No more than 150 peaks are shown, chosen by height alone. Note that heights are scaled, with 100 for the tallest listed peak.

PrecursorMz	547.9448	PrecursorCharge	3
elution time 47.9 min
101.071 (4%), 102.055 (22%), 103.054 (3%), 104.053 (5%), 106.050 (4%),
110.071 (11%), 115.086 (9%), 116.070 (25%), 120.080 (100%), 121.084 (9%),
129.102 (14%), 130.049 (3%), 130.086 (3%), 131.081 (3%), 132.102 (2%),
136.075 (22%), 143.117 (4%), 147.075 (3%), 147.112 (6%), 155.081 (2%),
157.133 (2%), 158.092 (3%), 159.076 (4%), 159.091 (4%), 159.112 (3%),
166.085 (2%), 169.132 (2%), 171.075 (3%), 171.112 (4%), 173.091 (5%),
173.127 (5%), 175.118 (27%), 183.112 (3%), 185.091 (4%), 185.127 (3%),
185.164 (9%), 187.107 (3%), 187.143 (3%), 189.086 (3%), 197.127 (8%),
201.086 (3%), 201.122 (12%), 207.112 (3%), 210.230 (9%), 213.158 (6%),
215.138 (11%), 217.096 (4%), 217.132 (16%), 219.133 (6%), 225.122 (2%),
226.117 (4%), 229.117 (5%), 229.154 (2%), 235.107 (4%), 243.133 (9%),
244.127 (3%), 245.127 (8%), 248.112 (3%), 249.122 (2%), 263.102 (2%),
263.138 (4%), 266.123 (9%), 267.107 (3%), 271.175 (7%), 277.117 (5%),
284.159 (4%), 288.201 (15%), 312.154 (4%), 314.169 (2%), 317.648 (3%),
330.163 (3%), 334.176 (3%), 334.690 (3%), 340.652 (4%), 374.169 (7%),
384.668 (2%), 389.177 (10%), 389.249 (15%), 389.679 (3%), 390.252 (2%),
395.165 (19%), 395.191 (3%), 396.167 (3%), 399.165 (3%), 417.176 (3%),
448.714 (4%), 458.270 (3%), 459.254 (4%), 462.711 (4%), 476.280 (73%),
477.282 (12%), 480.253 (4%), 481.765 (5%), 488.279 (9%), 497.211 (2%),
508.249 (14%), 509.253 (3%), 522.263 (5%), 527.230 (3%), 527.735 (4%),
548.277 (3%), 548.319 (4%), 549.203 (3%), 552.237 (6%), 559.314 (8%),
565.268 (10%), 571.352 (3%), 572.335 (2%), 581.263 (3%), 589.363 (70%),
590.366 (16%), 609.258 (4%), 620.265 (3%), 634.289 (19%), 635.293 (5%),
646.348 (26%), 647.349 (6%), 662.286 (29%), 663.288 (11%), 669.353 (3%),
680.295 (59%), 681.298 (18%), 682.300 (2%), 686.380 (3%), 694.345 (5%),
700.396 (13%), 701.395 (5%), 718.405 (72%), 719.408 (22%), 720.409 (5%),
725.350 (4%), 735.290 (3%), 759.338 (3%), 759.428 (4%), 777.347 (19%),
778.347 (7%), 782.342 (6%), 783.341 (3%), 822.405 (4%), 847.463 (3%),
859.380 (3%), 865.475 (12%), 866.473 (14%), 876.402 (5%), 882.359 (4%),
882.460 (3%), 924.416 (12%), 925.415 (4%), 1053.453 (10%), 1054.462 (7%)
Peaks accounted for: y1 +R 175.118, y2 +I 288.201, y3 +T 389.249, y4 +S 476.280, y5 +I 589.363, y6 +E 718.405, y7 +F 865.475, y8++ +P 481.765, b3 +AGH 266.123, b4 +E 395.165, b5 +I 508.249, b6 +G 565.268, b7 +D 680.295, b7++ 340.652, b8 +P 777.347, b8++ 389.177, b9 +F 924.416, b9++ 462.711, b10 +E 1053.453, b10++ 527.230, y1-NH3 158.092, y2-NH3 271.175, y4-H2O 458.270, y4-NH3 459.254, y5-H2O 571.352, y5-NH3 572.335, y6-H2O 700.396, y7-H2O 847.463, b3-H2O 248.112, b7-H2O 662.286, b8-H2O 759.338, b14-H2O++ 725.350, a2 101.071, a5 480.253, internal IG-CO 143.117, internal ST-H2O 171.075, internal IG 171.112, internal IS-CO 173.127, internal IS-H2O 183.112, internal TI-CO 187.143, internal ST 189.086, internal TI-H2O 197.127, internal IS 201.122, internal TI 215.138, internal PF-CO 217.132, internal EI-H2O 225.122, internal EI 243.133, internal PF 245.127, internal FE-CO 249.122, internal HE 267.107, internal FE 277.117, internal EIS-H2O 312.154, internal EIS 330.163, internal PFE 374.169, internal GDPF 417.176, imm. E 102.055, imm. H 110.071, imm. F 120.080, imm. F isotope 121.084, b8++ isotope 389.679, y3 isotope 390.252, b4 isotope 396.167, y4 isotope 477.282, b5 isotope 509.253, y5 isotope 590.366, b7-H2O isotope 663.288, b7 isotope 681.298, b7 2nd isotope 682.300, y6-H2O isotope 701.395, y6 isotope 719.408, y6 2nd isotope 720.409, b8 isotope 778.347, b9 isotope 925.415, b10 isotope 1054.462
Possible identities:
  AGHEIGDPFEISTIR (confidence 99%)
PTMs: none
Formula: C72H112N20O24
Precursor mass error: -2.0 ppm
Backbone bonds with an ion: 12 of 14
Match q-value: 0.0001
Source protein: Aminopeptidase W07G4.4 (LOC116302420, A0A6P8IMG4)
Neutral mass: 1640.813 Da
Cleavage: one end was not made by the enzyme
Residues the ladder does not order: A1-H3

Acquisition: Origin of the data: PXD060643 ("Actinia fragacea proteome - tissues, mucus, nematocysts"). The sample under study is from Actinia fragacea. Conditions of this sample: extract: SDT buffer protein extract, trypsin digest. Proteins were proteolysed with trypsin. Precursors were fragmented using HCD; instrument: Q Exactive HF.